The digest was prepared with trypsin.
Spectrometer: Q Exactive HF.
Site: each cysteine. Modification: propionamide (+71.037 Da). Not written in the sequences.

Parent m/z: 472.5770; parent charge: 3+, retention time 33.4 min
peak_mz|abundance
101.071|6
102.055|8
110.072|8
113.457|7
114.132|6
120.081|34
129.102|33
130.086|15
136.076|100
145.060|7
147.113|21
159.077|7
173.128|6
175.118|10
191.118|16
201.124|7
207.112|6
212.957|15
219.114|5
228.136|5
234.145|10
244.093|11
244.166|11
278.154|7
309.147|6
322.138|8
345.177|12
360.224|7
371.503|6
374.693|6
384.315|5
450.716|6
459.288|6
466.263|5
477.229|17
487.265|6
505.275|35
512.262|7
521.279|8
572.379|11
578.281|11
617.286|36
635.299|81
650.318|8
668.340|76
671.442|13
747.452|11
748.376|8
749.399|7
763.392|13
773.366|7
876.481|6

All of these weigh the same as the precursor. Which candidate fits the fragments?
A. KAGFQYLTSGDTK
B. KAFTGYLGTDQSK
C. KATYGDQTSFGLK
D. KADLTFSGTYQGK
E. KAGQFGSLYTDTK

Chosen: B (KAFTGYLGTDQSK). Matched b and y ion counts: 2 for A, 9 for B, 3 for C, 3 for D and 2 for E.

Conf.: 99%
Assigned peaks: [(101.071, "Q immonium"), (120.081, "F immonium"), (129.102, "y1-H2O"), (130.086, "y1-NH3"), (136.076, "Y immonium"), (147.113, "y1"), (159.077, "internal TG"), (191.118, "internal AF-CO"), (219.114, "internal AF"), (234.145, "y2"), (244.093, "internal DQ"), (309.147, "y6-H2O^2"), (322.138, "internal TGY"), (345.177, "y3-NH3"), (374.693, "y7^2"), (477.229, "y4"), (487.265, "b5-H2O"), (505.275, "b5"), (578.281, "y5"), (617.286, "y6-H2O"), (635.299, "y6"), (668.340, "b6"), (748.376, "y7")]